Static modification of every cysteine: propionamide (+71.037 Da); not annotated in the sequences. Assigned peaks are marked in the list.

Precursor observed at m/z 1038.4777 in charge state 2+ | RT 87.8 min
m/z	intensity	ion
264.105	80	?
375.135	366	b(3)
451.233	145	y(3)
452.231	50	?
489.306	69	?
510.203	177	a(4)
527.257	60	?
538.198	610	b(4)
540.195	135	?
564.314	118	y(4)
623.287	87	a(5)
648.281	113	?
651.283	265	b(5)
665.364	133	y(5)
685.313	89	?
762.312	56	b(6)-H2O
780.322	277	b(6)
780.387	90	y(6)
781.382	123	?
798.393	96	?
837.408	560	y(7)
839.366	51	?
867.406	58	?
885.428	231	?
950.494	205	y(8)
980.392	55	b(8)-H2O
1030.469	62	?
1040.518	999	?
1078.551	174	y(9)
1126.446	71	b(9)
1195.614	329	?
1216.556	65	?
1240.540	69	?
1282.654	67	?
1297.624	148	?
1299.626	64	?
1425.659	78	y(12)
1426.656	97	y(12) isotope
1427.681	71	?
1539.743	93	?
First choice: (+27.99)-MSQYLESMQIGDTIEFR
Conf.: fairly confident
Other candidates: none found
Formula: C89H138N22O31S2
Monoisotopic mass: 2074.9340 Da
Error: +3.3 ppm
Matched intensity: 53%
Cleavages seen: 11 of 16
Protein match: NADH-cytochrome b5 reductase 3 (CYB5R3, P00387)
Taxon: Homo sapiens
Measured neutral mass: 2074.941 Da

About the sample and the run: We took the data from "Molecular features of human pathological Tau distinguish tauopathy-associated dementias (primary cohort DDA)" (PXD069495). Sample species: Homo sapiens. Proteins were proteolysed with trypsin. Data were collected on timsTOF Pro.